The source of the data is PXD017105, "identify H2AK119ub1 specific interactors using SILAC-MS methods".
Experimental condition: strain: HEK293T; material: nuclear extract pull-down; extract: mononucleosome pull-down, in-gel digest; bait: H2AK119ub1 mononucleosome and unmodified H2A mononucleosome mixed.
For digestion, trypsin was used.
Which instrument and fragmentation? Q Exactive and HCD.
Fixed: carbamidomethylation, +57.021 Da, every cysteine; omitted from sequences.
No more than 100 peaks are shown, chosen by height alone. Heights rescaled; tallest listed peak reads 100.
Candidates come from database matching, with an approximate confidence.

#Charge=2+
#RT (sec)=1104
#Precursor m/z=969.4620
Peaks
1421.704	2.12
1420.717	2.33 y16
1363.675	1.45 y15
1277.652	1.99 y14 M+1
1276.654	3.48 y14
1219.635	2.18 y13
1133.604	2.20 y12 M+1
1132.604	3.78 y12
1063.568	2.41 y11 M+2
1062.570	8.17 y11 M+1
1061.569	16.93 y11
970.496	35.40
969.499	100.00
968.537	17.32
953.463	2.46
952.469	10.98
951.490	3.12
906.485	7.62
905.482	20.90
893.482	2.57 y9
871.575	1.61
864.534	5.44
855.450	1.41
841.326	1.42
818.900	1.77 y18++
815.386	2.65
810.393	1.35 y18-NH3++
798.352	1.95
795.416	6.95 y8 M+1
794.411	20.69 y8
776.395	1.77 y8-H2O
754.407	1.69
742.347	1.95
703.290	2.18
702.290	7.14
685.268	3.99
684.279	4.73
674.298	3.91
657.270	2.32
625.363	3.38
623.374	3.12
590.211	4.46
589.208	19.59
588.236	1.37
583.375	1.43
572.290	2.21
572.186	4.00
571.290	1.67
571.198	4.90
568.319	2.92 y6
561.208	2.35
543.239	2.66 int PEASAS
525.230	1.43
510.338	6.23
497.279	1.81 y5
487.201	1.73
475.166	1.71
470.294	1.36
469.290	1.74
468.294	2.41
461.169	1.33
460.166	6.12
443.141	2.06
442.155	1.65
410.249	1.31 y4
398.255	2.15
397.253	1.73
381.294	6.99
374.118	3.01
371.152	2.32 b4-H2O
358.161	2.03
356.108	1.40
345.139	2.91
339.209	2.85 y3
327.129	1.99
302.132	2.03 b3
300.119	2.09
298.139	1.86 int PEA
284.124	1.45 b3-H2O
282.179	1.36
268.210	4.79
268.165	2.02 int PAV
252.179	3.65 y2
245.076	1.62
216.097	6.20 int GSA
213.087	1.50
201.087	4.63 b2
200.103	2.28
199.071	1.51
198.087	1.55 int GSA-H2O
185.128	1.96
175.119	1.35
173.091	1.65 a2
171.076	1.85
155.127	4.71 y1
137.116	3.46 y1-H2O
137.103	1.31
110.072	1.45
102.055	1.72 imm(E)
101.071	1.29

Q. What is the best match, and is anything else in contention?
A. AETSEGSGSAPAVPEASASPK[Label:13C(6)15N(2)] (0.99)

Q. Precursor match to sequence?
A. That is an error of -0.6 ppm, since the calculated m/z is 969.4625.

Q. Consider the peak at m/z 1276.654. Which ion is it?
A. For m/z 1276.654, the assignment is y14: the last 14 residues (GSAPAVPEASASPK), charge 1+.

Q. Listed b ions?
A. b2 and b3.